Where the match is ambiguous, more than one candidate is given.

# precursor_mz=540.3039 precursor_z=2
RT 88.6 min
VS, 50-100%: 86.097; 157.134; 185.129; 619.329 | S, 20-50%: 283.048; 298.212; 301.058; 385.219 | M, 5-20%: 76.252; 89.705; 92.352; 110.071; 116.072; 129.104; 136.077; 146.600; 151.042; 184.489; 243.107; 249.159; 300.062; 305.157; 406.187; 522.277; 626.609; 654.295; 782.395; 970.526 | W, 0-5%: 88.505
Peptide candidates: {"ALIYPHHTK": "very high"}
Modified residues: none
Calculated mass: 1078.5924 Da
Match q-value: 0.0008
Protein: Carbamoyl phosphate synthase small chain (carA, O25835)
Location: 211-219
Species: Helicobacter pylori
Precursor neutral mass: 1078.593 Da
Fragment assignments:
86.10 → L/I immonium
110.07 → H immonium
136.08 → Y immonium
157.13 → a2
185.13 → b2
298.21 → b3
385.22 → y3
522.28 → y4
619.33 → y5
782.40 → y6

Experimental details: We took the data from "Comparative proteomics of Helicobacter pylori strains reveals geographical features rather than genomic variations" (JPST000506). Sample details: organism: Helicobacter pylori. The peptides result from digestion with trypsin.